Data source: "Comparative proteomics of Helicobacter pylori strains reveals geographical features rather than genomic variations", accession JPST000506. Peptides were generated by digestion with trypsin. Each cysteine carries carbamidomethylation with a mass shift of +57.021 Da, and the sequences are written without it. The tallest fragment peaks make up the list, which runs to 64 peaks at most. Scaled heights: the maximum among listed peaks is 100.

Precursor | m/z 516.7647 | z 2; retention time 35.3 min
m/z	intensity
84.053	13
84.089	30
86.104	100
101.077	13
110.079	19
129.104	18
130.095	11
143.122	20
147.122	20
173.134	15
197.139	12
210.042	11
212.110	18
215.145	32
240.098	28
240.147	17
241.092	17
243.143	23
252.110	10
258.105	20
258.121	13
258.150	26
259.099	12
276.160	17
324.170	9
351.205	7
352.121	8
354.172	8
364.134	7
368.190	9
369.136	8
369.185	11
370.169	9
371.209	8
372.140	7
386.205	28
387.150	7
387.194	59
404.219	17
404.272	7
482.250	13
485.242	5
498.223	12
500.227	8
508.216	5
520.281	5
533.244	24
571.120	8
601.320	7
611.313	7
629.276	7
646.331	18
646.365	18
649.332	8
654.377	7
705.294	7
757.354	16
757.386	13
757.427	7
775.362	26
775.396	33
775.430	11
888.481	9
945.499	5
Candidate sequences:
- SGIELEQEK (confidence 0.99)
Precursor error: +1.3 ppm
Matched intensity: 21%
Backbone bonds with an ion: 6 of 8
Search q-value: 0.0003
Marked peaks:
84.053	13	none
84.089	30	none
86.104	100	none
101.077	13	none
110.079	19	none
129.104	18	y1-H2O
130.095	11	none
143.122	20	none
147.122	20	none
173.134	15	none
197.139	12	none
210.042	11	none
212.110	18	none
215.145	32	none
240.098	28	none
240.147	17	none
241.092	17	none
243.143	23	none
252.110	10	none
258.105	20	none
258.121	13	none
258.150	26	b3
259.099	12	none
276.160	17	y2
324.170	9	none
351.205	7	none
352.121	8	none
354.172	8	none
364.134	7	none
368.190	9	none
369.136	8	none
369.185	11	b4-H2O
370.169	9	none
371.209	8	none
372.140	7	none
386.205	28	none
387.150	7	none
387.194	59	b4
404.219	17	y3
404.272	7	none
482.250	13	none
485.242	5	none
498.223	12	none
500.227	8	none
508.216	5	none
520.281	5	none
533.244	24	none
571.120	8	none
601.320	7	none
611.313	7	b6-H2O
629.276	7	none
646.331	18	none
646.365	18	none
649.332	8	none
654.377	7	none
705.294	7	none
757.354	16	none
757.386	13	b7
757.427	7	none
775.362	26	none
775.396	33	y6
775.430	11	none
888.481	9	y7
945.499	5	y8